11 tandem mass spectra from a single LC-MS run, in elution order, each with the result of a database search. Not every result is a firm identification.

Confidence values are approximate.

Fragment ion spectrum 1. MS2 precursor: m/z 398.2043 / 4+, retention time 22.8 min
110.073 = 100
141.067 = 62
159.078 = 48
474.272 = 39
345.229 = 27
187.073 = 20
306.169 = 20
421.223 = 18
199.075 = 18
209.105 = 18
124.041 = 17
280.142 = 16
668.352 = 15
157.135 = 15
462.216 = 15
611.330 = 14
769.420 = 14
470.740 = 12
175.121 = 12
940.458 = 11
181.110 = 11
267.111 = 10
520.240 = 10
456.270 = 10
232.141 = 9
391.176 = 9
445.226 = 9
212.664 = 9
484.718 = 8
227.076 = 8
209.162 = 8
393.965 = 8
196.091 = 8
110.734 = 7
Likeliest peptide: GEAAHALGNTGHEIGR
Probability correct: 0.99
Observed mass: 1588.788 Da | Order taken from the database: G1-E2, H5-L7, G8-T10
Labelled peaks: imm. H (110.07); a2 (159.08); y1 (175.12); int. AH-CO (181.11); b2 (187.07); int. AH (209.11); y2 (232.14); int. HE (267.11); int. AAH (280.14); y5^2 (306.17); y3 (345.23); y12^3 (421.22); y4-H2O (456.27); y9-NH3^2 (462.22); y9^2 (470.74); y4 (474.27); y5 (611.33); y6 (668.35); y9 (940.46)

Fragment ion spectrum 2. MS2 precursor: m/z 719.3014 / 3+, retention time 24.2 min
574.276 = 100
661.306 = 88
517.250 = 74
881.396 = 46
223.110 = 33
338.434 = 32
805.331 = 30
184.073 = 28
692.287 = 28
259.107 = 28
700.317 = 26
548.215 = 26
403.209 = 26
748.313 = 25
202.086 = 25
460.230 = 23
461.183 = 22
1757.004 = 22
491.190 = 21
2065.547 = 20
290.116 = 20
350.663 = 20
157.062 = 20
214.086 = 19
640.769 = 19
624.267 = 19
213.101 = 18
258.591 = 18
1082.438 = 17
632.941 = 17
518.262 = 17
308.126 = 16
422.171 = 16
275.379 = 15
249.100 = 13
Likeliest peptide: GGYGSGGSSYGSGGGSYGSGGGGGGGR
Probability correct: 0.90
Observed mass: 2154.882 Da | Order taken from the database: G1-S5, G6-S16, Y17-G18, G23-R27
Labelled peaks: int. GSG-H2O (184.07); int. GSG (202.09); int. GSGG (259.11); int. YGS-H2O (290.12); int. YGS (308.13); y10-H2O^2 (350.66); y5 (403.21); b5 (422.17); y6 (460.23); b6-H2O (461.18); y7 (517.25); y8 (574.28); y9 (661.31); y10-H2O (700.32); y11 (881.40)

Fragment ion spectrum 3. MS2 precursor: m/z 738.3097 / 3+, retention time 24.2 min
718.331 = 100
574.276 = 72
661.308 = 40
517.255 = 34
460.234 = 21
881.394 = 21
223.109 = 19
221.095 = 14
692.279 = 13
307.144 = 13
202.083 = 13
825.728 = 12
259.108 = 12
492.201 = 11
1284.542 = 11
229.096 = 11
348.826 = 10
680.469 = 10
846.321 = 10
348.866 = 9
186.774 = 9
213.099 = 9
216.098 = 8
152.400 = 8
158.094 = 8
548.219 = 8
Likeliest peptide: GGGYGSGGSSYGSGGGSYGSGGGGGGGR
Probability correct: 0.60
Observed mass: 2211.907 Da
Labelled peaks: y1-NH3 (158.09); int. GSG (202.08); int. GY (221.10); int. GGGG (229.10); int. GSGG (259.11); y6 (460.23); y7 (517.26); y8 (574.28); y9 (661.31); y10 (718.33); y11 (881.39)

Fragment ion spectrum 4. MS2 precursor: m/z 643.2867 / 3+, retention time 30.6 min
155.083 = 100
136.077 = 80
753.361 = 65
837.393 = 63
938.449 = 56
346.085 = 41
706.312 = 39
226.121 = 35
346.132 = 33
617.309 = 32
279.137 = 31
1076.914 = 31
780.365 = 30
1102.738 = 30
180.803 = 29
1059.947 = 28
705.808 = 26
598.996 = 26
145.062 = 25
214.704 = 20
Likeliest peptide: GPAEYDYGHTGYGPSGGSR
Probability correct: 0.90
Observed mass: 1926.838 Da | Order taken from the database: G1-P2, E4-Y5, D6-H9, G13-R19
Labelled peaks: imm. Y (136.08); int. SG (145.06); b2 (155.08); b3 (226.12); y7 (617.31); y14^2 (705.81); y14^2 13C (706.31); y8 (780.37); y9 (837.39); y10 (938.45)

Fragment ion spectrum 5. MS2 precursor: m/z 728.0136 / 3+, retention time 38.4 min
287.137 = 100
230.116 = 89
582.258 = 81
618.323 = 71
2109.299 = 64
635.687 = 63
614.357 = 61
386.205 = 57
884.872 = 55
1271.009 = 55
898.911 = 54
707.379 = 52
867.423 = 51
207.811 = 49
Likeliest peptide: TQGVPPSQGDLEYQM[Oxidation]STTAR
Probability correct: 0.35
Observed mass: 2181.019 Da
Labelled peaks: b2 (230.12); b3 (287.14); b4 (386.21); y6-CH4SO (618.32); y16^2 (898.91)

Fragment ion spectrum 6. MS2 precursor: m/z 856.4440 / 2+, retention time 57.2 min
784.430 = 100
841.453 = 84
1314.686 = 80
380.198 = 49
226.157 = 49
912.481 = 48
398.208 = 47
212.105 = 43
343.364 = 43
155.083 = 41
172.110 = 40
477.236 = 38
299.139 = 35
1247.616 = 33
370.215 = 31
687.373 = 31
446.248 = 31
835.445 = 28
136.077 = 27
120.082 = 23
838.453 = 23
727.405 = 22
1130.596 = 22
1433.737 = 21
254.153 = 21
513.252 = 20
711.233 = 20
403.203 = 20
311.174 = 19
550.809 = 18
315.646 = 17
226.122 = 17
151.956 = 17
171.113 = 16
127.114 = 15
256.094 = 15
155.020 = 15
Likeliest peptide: GSPGVPSFAAGPPISE[Carbamidomethyl]GK
Probability correct: 0.35
Observed mass: 1710.873 Da
Labelled peaks: imm. F (120.08); int. PG (155.08); int. AGP (226.12); int. PGV (254.15); b4 (299.14); a5 (370.22); b5-H2O (380.20); b5 (398.21); int. PSFA (403.20); y4 (477.24); y6 (687.37); y7 (784.43); y8 (841.45); y11 (1130.60); y13 (1314.69)

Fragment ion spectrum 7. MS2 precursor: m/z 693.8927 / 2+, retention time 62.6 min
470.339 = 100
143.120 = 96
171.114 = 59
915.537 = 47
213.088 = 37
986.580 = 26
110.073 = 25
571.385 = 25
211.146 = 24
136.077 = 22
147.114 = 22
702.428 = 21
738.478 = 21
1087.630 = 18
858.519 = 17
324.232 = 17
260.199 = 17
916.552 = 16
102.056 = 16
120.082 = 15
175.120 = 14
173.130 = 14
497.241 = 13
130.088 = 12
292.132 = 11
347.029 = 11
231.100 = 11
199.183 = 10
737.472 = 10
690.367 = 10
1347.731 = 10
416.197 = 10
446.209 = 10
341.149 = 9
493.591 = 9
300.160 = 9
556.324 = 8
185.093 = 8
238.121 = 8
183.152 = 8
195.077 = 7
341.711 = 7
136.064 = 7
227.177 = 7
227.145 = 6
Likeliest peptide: GIETAGGVMTPLIK
Probability correct: 0.99
Observed mass: 1385.771 Da | Order taken from the database: G1-I2, G7-V8, P11-L12
Labelled peaks: imm. E (102.06); y1-NH3 (130.09); a2 (143.12); y1 (147.11); b2 (171.11); int. PL-CO (183.15); int. LI-CO (199.18); int. PL (211.15); int. ET-H2O (213.09); int. LI (227.18); int. ET (231.10); y2 (260.20); b3 (300.16); int. PLI (324.23); y4 (470.34); y5 (571.39); y6 (702.43); y8 (858.52); y9 (915.54); y10 (986.58); y11 (1087.63)

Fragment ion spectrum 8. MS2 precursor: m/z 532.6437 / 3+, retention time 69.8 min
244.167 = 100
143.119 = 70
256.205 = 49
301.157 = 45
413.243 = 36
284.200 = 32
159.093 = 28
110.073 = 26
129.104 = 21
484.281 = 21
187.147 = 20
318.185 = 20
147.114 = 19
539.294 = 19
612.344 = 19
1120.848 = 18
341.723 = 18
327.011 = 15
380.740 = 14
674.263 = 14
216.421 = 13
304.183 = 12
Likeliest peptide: [Carbamidomethyl]-LLEAQIATGGIIDPK
Probability correct: 0.40
Observed mass: 1594.909 Da
Labelled peaks: y1-H2O (129.10); a1 (143.12); y1 (147.11); y2 (244.17); a2 (256.21); b2 (284.20); b3 (413.24); b4 (484.28); b5 (612.34)

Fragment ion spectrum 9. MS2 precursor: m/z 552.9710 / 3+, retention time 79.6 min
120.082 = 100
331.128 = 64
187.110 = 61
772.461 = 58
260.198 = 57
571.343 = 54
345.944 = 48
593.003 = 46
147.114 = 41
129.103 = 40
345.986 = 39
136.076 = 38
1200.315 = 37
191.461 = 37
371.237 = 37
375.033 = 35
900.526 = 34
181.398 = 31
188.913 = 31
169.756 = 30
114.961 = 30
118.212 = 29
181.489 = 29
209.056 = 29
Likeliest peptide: SDQIAELQAQIAELK
Probability correct: 0.90
Observed mass: 1655.891 Da | Order taken from the database: S1-Q3, I4-L7, A9-E13
Labelled peaks: y1-H2O (129.10); y1 (147.11); y2 (260.20); b3 (331.13); y3-H2O (371.24); y7 (772.46); y8 (900.53)

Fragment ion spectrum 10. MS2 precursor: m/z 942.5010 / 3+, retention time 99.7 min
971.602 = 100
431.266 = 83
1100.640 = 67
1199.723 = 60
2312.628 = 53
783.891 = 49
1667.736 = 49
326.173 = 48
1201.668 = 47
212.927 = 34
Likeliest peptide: SNPLDEPVRDC[Carbamidomethyl]VLMVEGSGLLLGNLK
Probability correct: 0.60
Observed mass: 2824.481 Da
Labelled peaks: int. PLD (326.17); y4 (431.27); y10 (971.60); y11 (1100.64); y12 (1199.72)

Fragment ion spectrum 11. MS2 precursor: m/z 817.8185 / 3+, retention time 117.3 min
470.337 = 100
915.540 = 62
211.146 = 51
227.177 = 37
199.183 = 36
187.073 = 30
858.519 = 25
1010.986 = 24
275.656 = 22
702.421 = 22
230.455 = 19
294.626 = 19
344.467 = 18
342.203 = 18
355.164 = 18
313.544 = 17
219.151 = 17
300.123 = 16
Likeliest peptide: LLLDVTPLSLGIETAGGVMTPLIK
Probability correct: 0.60
Observed mass: 2450.434 Da
Labelled peaks: a2 (199.18); int. PL (211.15); b2 (227.18); int. LLD (342.20); y4 (470.34); y6 (702.42); y8 (858.52); y9 (915.54)

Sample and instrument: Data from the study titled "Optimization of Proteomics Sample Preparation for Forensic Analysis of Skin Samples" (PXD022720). Sample origin: Homo sapiens. Recorded for this sample: material: epidermal skin (pooled from donors); extract: ProteaseMAX surfactant; time: 16 h trypsin digestion; digestion temperature: 37 °C. The peptides result from digestion with trypsin. Run on Q Exactive.